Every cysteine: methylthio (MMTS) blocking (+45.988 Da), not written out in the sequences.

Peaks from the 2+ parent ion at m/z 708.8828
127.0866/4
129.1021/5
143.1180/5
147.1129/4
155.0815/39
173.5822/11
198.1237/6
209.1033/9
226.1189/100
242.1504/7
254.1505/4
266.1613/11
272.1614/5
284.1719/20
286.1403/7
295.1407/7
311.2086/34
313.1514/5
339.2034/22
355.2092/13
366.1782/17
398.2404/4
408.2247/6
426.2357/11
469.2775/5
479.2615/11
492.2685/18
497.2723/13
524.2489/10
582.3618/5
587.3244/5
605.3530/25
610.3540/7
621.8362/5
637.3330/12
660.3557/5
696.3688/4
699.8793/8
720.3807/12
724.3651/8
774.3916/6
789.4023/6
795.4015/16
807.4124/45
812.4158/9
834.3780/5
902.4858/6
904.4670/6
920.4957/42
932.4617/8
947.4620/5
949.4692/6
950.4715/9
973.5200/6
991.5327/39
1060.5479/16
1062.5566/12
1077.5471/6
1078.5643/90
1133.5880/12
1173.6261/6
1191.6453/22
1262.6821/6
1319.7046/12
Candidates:
1. PGALSALSDLHAHK: confident
Calculated monoisotopic mass: 1415.7521 Da
Precursor mass error: -0.8 ppm
Bonds covered: 13 of 13
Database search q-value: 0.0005
Neutral mass: 1415.751 Da
Specificity: one end was not made by the enzyme
Residues whose order the peaks leave open: none
Fragment assignments: {"y1": 147.1129, "y2": 284.1719, "y3": 355.2092, "y4": 492.2685, "y5": 605.3530, "y6": 720.3807, "y7": 807.4124, "y8": 920.4957, "y9": 991.5327, "y10": 1078.5643, "y11": 1191.6453, "y12": 1262.6821, "y13": 1319.7046, "y13^2+": 660.3557, "b2": 155.0815, "b3": 226.1189, "b4": 339.2034, "b5": 426.2357, "b6": 497.2723, "b7": 610.3540, "b9": 812.4158, "b11": 1062.5566, "b12": 1133.5880, "y1-H2O": 129.1021, "y2-H2O": 266.1613, "y7-H2O": 789.4023, "y8-H2O": 902.4858, "y9-H2O": 973.5200, "y10-H2O": 1060.5479, "y11-H2O^2+": 587.3244, "b5-H2O": 408.2247, "b6-H2O": 479.2615, "a2": 127.0866, "a3": 198.1237, "a4": 311.2086, "a5": 398.2404, "a6": 469.2775, "a7": 582.3618, "p-H2O^2+": 699.8793, "internal-HA": 209.1033, "internal-GAL": 242.1504, "internal-ALS-H2O": 254.1505, "internal-ALS": 272.1614, "internal-DLH": 366.1782}

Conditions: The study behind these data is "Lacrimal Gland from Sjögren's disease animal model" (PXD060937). Organism(s): Mus musculus. Experimental condition: material: lacrimal gland; strain: BALB/c; health: healthy control; time: 38 weeks of age; extract: urea lysate, S-Trap tryptic digest. Cleaved with trypsin. Fragmentation: HCD; instrument: Orbitrap Fusion ETD.